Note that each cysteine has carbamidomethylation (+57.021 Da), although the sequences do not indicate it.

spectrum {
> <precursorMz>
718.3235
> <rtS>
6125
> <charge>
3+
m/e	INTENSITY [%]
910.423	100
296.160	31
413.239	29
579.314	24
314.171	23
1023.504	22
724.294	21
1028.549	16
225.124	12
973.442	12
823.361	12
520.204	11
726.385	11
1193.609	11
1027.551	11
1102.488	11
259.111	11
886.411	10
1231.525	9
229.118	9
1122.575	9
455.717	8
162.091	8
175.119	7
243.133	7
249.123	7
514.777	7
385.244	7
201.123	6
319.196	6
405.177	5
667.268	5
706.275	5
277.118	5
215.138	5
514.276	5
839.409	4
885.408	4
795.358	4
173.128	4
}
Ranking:
- (ac)-YAQDFGVVEESCFPYTAK [good]
PTMs: acetylation on the N-terminus; Precursor mass error: +1.3 ppm; Share of listed intensity explained: 32%; From protein: Dipeptidyl peptidase 1 (Ctsc, P97821); Precursor neutral mass: 2151.949 Da
Assigned peaks: 579.314: y(5), 724.294: b(6), 973.442: y(8), 823.361: b(7), 520.204: b(4), 726.385: y(6), 1102.488: y(9), 259.111: b(2)-H2O, 886.411: y(7), 1231.525: y(10), 249.123: a(2), 201.123: y(2)-NH3, 319.196: y(3), 405.177: b(3), 667.268: b(5), 277.118: b(2)

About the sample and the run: Derived from Mus musculus. The sample: strain: C57BL/6; material: jejunum enterocytes. Proteolysis: trypsin. Fragmentation = HCD.